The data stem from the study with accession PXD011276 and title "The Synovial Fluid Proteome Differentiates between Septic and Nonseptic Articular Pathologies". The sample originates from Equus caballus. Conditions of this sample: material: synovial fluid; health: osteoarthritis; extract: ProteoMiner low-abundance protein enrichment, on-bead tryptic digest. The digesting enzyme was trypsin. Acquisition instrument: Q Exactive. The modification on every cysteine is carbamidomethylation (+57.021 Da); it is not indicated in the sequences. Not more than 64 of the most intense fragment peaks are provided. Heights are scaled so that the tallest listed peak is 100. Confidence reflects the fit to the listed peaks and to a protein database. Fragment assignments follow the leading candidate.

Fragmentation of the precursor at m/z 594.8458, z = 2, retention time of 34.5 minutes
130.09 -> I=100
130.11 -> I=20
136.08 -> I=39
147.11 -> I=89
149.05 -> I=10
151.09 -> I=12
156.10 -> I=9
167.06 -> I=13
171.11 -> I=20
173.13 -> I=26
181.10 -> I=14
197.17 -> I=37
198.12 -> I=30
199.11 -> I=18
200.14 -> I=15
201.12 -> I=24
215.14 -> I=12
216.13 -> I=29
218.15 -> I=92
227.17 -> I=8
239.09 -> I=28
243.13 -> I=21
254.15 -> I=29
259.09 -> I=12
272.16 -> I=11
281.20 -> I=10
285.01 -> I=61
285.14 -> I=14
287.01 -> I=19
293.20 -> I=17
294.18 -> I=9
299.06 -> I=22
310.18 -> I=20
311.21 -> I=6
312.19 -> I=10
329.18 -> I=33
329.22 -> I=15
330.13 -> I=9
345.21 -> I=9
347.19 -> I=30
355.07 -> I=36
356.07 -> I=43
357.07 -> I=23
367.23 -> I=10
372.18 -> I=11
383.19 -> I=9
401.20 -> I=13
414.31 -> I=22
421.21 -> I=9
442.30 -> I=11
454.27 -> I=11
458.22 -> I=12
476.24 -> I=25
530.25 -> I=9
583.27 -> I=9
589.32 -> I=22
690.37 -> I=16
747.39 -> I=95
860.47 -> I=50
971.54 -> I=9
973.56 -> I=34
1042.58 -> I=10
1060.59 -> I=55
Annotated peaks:
  147.11 y1 +K
  218.15 y2 +A
  347.19 y3 +E
  476.24 y4 +E
  589.32 y5 +L
  690.37 y6 +T
  747.39 y7 +G
  860.47 y8 +L
  973.56 y9 +L
  1060.59 y10 +S
  216.13 b2 +KS
  329.22 b3 +L
  442.30 b4 +L
  971.54 b9
  1042.58 b10 +A
  130.09 y1-NH3
  200.14 y2-H2O
  201.12 y2-NH3
  329.18 y3-H2O
  458.22 y4-H2O
  198.12 b2-H2O
  199.11 b2-NH3
  311.21 b3-H2O
  312.19 b3-NH3
  414.31 a4
  171.11 int LG
  215.14 int TL
  227.17 int LL
  243.13 int LE
  254.15 int LGT-H2O
  259.09 int EE
  272.16 int LGT
  330.13 int EEA
  372.18 int LEE
  401.20 int GTLE
Peptide call: KSLLGTLEEAK
Match confidence: 99%
Modifications: none; Matched intensity: 64%; Bonds covered: 10 of 10; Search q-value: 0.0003; Protein match: Clusterin (CLU, Q29482); Position in protein: 67-77; Order taken from the database: none